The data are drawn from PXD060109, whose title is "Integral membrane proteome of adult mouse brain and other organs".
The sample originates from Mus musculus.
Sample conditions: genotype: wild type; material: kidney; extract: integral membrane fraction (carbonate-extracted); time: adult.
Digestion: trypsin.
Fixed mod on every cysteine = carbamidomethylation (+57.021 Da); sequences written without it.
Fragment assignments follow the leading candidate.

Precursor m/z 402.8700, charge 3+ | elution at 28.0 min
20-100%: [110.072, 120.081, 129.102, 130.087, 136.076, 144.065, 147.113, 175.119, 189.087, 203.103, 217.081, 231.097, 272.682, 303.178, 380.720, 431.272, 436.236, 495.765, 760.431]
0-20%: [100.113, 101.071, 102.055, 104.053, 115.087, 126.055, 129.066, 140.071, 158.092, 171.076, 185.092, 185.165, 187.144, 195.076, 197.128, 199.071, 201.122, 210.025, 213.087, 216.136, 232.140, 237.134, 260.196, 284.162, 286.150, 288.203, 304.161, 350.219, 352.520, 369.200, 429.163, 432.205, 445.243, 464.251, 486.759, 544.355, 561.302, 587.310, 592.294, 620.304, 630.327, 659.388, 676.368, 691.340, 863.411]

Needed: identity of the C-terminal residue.
That is arginine (R).

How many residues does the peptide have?
Peptide length = 10 residues.

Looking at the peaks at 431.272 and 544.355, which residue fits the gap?
The observed gap, 113.083, agrees with the residue mass of leucine or isoleucine (L/I), 113.084.

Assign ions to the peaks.
175.119 y_1 +R | 303.178 y_2 +Q | 431.272 y_3 +K | 216.136 y_3(2+) | 544.355 y_4 +L | 272.682 y_4(2+) | 659.388 y_5 +D | 760.431 y_6 +T | 380.720 y_6(2+) | 445.243 y_7(2+) +E | 495.765 y_8(2+) +T | 217.081 b_2 +DT | 158.092 y_1-17 | 286.150 y_2-17 | 436.236 y_7-18(2+) | 486.759 y_8-18(2+) | 199.071 b_2-18 | 429.163 b_4-18 | 189.087 a_2 | 185.092 internal TT-18 | 203.103 internal TT | 213.087 internal TE-18 | 231.097 internal TE | 101.071 immonium Q | 102.055 immonium E

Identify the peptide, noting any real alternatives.
DTTETDLKQR, high

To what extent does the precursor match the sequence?
With a calculated m/z of 402.8702, the error comes to -0.5 ppm.

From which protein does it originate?
von Willebrand factor A domain-containing protein 8 (Vwa8, Q8CC88), residues 138 to 147.

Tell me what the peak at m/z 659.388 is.
m/z 659.388, ion y_5, the last 5 residues (DLKQR), charge 1+.

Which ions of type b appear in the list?
b2.